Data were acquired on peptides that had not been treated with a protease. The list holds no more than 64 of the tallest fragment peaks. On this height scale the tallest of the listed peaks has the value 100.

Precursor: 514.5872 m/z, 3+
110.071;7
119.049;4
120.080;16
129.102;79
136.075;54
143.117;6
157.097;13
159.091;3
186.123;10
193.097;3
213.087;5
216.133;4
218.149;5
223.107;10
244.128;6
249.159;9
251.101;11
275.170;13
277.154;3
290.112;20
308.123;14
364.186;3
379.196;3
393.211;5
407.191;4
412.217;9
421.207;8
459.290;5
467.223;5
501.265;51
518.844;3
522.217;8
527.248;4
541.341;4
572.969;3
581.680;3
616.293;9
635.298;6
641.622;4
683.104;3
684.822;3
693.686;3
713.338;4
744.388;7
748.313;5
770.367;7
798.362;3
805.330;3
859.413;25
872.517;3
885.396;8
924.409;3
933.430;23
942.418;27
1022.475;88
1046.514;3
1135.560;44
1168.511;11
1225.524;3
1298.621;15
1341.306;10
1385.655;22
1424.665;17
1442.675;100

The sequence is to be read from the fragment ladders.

The precursor's neutral mass is 1540.740 Da, given m/z 514.5872 and charge 3+.

y series | from C-terminus | start H2O + H+ (19.018):
y2 218.149: +199.131 = a gap that could be A + K
y3 275.170: +57.021 = G
y5 501.265: +226.095 = a gap that could be E + P
y6 616.293: +115.028 = D
y7 744.388: +128.095 = K
y8 859.413: +115.025 = D
y9 1022.475: +163.062 = Y
y10 1135.560: +113.085 = L/I
y11 1298.621: +163.061 = Y
y12 1385.655: +87.034 = S
y13 1442.675: +57.020 = G
MH+ - last y ion: 99.07 = V

b ions: N-terminus first, starting mass one proton (1.007):
b 157.097: +156.090 = a gap that could be R, or G + V
b 244.128: +87.031 = S
b 407.191: +163.063 = Y
b 798.362: +391.171 = a gap, left open

Sequence with mass gaps: VGSYLYDKD[226.095]G[199.131]. Leu and Ile weigh the same, so both are written L.

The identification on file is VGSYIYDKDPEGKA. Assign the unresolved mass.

PE accounts for the 226.095 gap (calc. 226.095).
KA accounts for the 199.131 gap (calc. 199.132).
Calculated mass 1540.741 Da; observed 1540.740 Da.

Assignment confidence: 0.99
Peak labels: 129.102 [a2], 136.075 [Imm-Y], 157.097 [b2], 186.123 [internal GK], 213.087 [internal DP], 216.133 [a3], 218.149 [y2], 223.107 [internal SY-28], 244.128 [b3], 249.159 [internal YI-28], 251.101 [internal SY], 275.170 [y3], 277.154 [internal YI], 290.112 [internal GSY-18], 308.123 [internal GSY], 364.186 [y7-17^2], 379.196 [a4], 407.191 [b4], 412.217 [internal PEGK], 421.207 [y8-18^2], 501.265 [y5], 522.217 [internal YDKD], 527.248 [internal SYIY], 616.293 [y6], 684.822 [y12-17^2], 744.388 [y7], 770.367 [a7], 798.362 [b7], 859.413 [y8], 1022.475 [y9], 1135.560 [y10], 1298.621 [y11], 1385.655 [y12], 1424.665 [y13-18], 1442.675 [y13]